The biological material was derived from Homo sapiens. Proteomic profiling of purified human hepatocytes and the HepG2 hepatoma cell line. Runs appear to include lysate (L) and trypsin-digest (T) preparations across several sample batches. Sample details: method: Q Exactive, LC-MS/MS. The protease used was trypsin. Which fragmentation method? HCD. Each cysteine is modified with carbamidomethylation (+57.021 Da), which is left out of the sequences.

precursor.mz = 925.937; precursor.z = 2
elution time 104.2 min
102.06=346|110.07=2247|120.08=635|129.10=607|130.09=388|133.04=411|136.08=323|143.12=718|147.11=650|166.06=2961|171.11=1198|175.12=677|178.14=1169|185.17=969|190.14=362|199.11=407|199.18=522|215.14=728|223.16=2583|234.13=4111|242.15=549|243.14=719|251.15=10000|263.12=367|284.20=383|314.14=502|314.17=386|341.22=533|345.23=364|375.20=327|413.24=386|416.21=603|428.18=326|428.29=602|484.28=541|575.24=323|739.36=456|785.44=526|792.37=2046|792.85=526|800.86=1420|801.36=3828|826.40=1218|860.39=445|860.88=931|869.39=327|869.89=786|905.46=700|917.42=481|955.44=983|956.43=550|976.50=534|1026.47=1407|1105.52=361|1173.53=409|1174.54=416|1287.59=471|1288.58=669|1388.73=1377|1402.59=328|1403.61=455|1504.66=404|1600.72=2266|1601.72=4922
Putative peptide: LHPTDNFAQ[Deamidated]SSCFGLR
Confidence: confident
Other contenders: none found
Modifications: deamidation on Q9; Calculated mass: 1849.8417 Da; Matched intensity: 46%; Bond coverage: 11 of 15; Protein: Phenazine biosynthesis-like domain-containing protein (PBLD, P30039); Species: Homo sapiens; Residues the ladder does not order: P3-T4, S11-F13, G14-L15
Fragment assignments:
- 175.12: y(1)
- 345.23: y(3)
- 739.36: y(6)
- 826.40: y(7)
- 955.44: y(8)
- 1026.47: y(9)
- 1173.53: y(10)
- 1287.59: y(11)
- 1402.59: y(12)
- 1600.72: y(14)
- 800.86: y(14)²⁺
- 869.39: y(15)²⁺
- 251.15: b(2)
- 860.39: y(15)-H2O²⁺
- 860.88: y(15)-NH3²⁺
- 223.16: a(2)
- 917.42: prec-NH3²⁺
- 143.12: GL-CO internal
- 171.11: GL internal
- 199.11: PT internal
- 314.14: PTD internal
- 428.18: PTDN internal
- 110.07: Imm-H
- 120.08: Imm-F
- 133.04: Imm-C(cam)
- 1174.54: y(10)+i